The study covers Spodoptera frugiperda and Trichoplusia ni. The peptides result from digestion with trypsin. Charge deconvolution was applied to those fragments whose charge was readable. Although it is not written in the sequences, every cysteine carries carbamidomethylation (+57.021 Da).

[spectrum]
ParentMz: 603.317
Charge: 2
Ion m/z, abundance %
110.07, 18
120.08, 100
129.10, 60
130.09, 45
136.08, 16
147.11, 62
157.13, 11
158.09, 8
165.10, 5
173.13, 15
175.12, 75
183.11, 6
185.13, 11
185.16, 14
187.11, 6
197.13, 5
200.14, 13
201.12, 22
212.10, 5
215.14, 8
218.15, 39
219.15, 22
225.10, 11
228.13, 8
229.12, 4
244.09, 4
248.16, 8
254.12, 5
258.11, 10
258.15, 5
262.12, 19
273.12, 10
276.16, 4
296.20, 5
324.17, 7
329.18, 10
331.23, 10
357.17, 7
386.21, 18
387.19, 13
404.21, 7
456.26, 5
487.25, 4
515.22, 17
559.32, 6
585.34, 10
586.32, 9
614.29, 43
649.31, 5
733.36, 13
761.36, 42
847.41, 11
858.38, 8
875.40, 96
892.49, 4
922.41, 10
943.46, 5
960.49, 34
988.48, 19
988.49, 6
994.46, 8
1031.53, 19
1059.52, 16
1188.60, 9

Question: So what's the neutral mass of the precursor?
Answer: 1204.619 Da, where the mass equals 2 times (m/z − 1.00728).

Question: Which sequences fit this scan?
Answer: NRDEVFNLAK (prob. 99%)

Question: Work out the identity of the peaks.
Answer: 120.08 (imm F), 129.10 (y1-18), 130.09 (y1-17), 147.11 (y1), 157.13 (int LA-28), 185.13 (int LA), 200.14 (y2-18), 201.12 (y2-17), 218.15 (y2), 228.13 (int NL), 229.12 (int EV), 254.12 (b2-17), 262.12 (int FN), 331.23 (y3), 515.22 (b4), 614.29 (b5), 733.36 (a6), 761.36 (b6), 847.41 (a7), 858.38 (b7-17), 875.40 (b7), 960.49 (a8), 988.48 (b8), 1031.53 (a9), 1059.52 (b9)

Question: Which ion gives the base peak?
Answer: At m/z 120.08: imm F, corresponding to the immonium ion of phenylalanine.

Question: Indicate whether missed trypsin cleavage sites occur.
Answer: Number missed: 1, directly after R2.

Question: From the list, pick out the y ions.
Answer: y1, y2 and y3.

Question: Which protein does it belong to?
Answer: Succinate-CoA ligase subunit beta (SFRICE_004928, A0A2H1VJW1, Spodoptera frugiperda), residues 115 to 124 (shared; other genes: 1).